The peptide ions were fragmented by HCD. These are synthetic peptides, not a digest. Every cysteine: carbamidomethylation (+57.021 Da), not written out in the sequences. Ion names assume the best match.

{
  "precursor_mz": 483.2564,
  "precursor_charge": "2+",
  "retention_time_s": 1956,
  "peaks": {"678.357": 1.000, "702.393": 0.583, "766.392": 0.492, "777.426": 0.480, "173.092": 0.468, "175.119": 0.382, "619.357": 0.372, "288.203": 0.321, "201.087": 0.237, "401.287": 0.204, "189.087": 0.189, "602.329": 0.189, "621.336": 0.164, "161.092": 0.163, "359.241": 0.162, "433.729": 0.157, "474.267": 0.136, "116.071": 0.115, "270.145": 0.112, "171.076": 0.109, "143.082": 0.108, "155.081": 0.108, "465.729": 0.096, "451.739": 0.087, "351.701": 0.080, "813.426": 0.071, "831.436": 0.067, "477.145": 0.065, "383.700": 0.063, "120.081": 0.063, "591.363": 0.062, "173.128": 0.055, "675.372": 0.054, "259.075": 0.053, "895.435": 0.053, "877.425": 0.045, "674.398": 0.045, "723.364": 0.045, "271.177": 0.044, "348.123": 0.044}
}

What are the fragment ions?
- 120.081: imm(F)
- 161.092: a2
- 171.076: b2-18
- 175.119: y1
- 189.087: b2
- 270.145: b3-18
- 271.177: y2-17
- 288.203: y2
- 359.241: y3
- 474.267: y4
- 621.336: y5
- 678.357: y6
- 777.426: y7

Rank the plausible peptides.
STVGFDAIR (very high, 99%)

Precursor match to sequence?
The expected m/z is 483.2562, making the error +0.5 ppm.